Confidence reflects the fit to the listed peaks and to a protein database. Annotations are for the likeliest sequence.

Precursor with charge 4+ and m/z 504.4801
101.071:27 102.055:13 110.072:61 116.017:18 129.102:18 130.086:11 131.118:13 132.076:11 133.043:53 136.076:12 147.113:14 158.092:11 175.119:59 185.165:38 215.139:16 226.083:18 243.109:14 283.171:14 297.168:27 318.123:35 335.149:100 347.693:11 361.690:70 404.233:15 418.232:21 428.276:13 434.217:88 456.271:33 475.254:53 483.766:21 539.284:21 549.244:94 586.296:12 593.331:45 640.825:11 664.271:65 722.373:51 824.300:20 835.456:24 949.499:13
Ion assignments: 175.119 y1 +R, 335.149 y2 +C(cam), 434.217 y3 +V, 549.244 y4 +D, 664.271 y5 +D, 824.300 y6 +C(cam), 456.271 b3 +RWL, 593.331 b4 +H, 297.168 b4++, 722.373 b5 +E, 361.690 b5++, 835.456 b6 +I, 418.232 b6++, 949.499 b7 +N, 475.254 b7++, 539.284 b8++ +Q, 158.092 y1-NH3, 318.123 y2-NH3, 428.276 a3, 243.109 int NQ, 101.071 imm. Q, 102.055 imm. E, 110.072 imm. H, 133.043 imm. C(cam)
Putative IDs:
  RWLHEINQNC(cam)DDVC(cam)R (prob. 0.99)
PTMs: carbamidomethylation on C10 and carbamidomethylation on C14; Mass error: +0.8 ppm; Intensity explained: 80%; Backbone bonds with an ion: 12 of 14; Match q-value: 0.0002; From protein: Ras-related protein Rab-35 (RAB35, Q15286); Location: 101-115; Species: Homo sapiens; Residues whose order the peaks leave open: R1-L3

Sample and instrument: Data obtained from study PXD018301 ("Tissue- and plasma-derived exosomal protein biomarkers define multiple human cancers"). The study covers Homo sapiens and Mus musculus. Proteins were digested with trypsin. Fragmentation was done with HCD.